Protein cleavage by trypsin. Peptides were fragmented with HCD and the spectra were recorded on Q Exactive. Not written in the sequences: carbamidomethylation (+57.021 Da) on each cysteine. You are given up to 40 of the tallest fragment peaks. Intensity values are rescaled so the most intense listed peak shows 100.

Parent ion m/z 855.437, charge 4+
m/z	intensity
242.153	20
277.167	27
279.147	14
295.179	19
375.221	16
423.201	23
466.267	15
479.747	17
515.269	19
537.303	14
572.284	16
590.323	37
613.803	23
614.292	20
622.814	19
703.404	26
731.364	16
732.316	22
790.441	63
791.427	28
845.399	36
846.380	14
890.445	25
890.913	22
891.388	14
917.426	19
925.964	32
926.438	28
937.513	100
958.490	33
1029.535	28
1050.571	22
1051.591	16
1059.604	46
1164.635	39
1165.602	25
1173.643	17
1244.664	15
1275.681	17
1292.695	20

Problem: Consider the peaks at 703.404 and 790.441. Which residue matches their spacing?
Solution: The match is serine (S): gap 87.037, residue mass 87.032.

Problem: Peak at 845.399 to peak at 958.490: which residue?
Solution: The observed gap, 113.091, agrees with the residue mass of leucine or isoleucine (L/I), 113.084.

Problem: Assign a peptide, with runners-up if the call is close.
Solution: NHDHEVLLANTFCVEAYLQNLFSLSQLDK (0.99)

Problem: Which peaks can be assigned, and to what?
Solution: 242.153 LQ internal | 375.221 y3 | 423.201 b7 2+ | 479.747 b8 2+ | 515.269 b9 2+ | 572.284 b10 2+ | 590.323 y5 | 613.803 b11-H2O 2+ | 614.292 b11-NH3 2+ | 622.814 b11 2+ | 703.404 y6 | 732.316 b6 | 790.441 y7 | 845.399 b7 | 917.426 b16-NH3 2+ | 937.513 y8 | 958.490 b8 | 1029.535 b9 | 1050.571 y9 | 1164.635 y10 | 1275.681 y11-NH3 | 1292.695 y11

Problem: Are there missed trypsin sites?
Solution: It has none.